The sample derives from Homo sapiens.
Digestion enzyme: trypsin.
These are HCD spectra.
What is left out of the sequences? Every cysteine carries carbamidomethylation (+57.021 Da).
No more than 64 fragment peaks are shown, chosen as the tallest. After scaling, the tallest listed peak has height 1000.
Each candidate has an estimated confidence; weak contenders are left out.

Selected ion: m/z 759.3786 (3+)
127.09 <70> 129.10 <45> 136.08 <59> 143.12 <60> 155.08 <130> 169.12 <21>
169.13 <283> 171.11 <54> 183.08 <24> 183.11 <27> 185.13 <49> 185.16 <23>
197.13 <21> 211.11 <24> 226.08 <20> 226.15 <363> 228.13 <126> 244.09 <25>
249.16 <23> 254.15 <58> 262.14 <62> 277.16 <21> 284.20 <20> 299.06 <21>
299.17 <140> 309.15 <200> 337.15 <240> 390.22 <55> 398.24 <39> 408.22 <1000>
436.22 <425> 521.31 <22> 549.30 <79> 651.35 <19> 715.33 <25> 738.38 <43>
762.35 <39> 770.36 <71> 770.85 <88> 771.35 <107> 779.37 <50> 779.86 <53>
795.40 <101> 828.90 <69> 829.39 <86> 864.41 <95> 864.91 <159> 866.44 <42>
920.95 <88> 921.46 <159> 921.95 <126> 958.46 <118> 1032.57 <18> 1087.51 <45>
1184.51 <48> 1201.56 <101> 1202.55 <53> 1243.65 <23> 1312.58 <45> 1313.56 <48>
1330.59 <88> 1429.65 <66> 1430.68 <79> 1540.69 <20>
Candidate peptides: {"[-17.0265]-QAGPVIAVQVENEYGSFNKDK": 0.99}
Molecular formula: C101H154N26O34 | From protein: Beta-galactosidase-1-like protein 3 (GLB1L3, Q8NCI6) | Order not shown by the fragments: Q1-A2, G3-P4, E11-N12, F17-K19, D20-K21
Peak assignments:
127.09 <70> [?] 129.10 <45> [y1-H2O] 136.08 <59> [immonium Y] 143.12 <60> [?] 155.08 <130> [a2] 169.12 <21> [?]
169.13 <283> [?] 171.11 <54> [?] 183.08 <24> [b2] 183.11 <27> [?] 185.13 <49> [?] 185.16 <23> [?]
197.13 <21> [?] 211.11 <24> [?] 226.08 <20> [?] 226.15 <363> [?] 228.13 <126> [?] 244.09 <25> [?]
249.16 <23> [?] 254.15 <58> [int(GPV)] 262.14 <62> [y2] 277.16 <21> [?] 284.20 <20> [int(VIA)] 299.06 <21> [?]
299.17 <140> [int(AVQ)] 309.15 <200> [a4] 337.15 <240> [b4] 390.22 <55> [int(FNK)] 398.24 <39> [int(AVQV)] 408.22 <1000> [a5]
436.22 <425> [b5] 521.31 <22> [a6] 549.30 <79> [b6] 651.35 <19> [y5] 715.33 <25> [y12++] 738.38 <43> [y6]
762.35 <39> [?] 770.36 <71> [y13-H2O++] 770.85 <88> [y13-NH3++] 771.35 <107> [y13-NH3++ iso1] 779.37 <50> [y13++] 779.86 <53> [y13++ iso1]
795.40 <101> [y7] 828.90 <69> [y14++] 829.39 <86> [?] 864.41 <95> [y15++] 864.91 <159> [y15++ iso1] 866.44 <42> [?]
920.95 <88> [y16++] 921.46 <159> [?] 921.95 <126> [?] 958.46 <118> [y8] 1032.57 <18> [?] 1087.51 <45> [y9]
1184.51 <48> [y10-NH3] 1201.56 <101> [?] 1202.55 <53> [?] 1243.65 <23> [?] 1312.58 <45> [y11-H2O] 1313.56 <48> [y11-NH3]
1330.59 <88> [y11] 1429.65 <66> [y12] 1430.68 <79> [?] 1540.69 <20> [y13-NH3]